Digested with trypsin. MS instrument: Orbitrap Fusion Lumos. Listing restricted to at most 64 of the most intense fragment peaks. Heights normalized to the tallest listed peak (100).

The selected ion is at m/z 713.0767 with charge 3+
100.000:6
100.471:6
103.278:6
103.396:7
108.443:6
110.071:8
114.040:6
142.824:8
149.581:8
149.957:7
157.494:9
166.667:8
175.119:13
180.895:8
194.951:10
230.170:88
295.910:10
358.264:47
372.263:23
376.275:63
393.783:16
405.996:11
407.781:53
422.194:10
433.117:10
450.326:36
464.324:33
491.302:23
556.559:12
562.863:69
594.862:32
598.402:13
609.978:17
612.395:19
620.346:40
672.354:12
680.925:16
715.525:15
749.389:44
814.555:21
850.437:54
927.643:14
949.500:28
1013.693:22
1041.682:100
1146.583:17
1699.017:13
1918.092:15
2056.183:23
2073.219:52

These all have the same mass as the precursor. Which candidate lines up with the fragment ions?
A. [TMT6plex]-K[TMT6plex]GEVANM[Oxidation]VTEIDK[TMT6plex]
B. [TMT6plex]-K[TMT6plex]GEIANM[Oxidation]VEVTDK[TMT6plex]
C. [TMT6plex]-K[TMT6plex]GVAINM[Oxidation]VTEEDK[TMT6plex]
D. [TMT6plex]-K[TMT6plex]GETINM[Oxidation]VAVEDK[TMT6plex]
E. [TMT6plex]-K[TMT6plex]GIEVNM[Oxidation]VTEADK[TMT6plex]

C - [TMT6plex]-K[TMT6plex]GVAINM[Oxidation]VTEEDK[TMT6plex].

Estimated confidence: 99%
Fragment annotation:
| m/z | ion |
|---|---|
| 230.170 | intact tag |
| 358.264 | y1-H2O |
| 372.263 | b3^2 |
| 376.275 | y1 |
| 407.781 | b4^2 |
| 464.324 | b5^2 |
| 491.302 | y2 |
| 594.862 | b7^2 |
| 620.346 | y3 |
| 715.525 | a3 |
| 749.389 | y4 |
| 814.555 | b4 |
| 850.437 | y5 |
| 927.643 | b5 |
| 949.500 | y6 |
| 1013.693 | a6 |
| 1041.682 | b6 |
| 1146.583 | y8-CH4SO |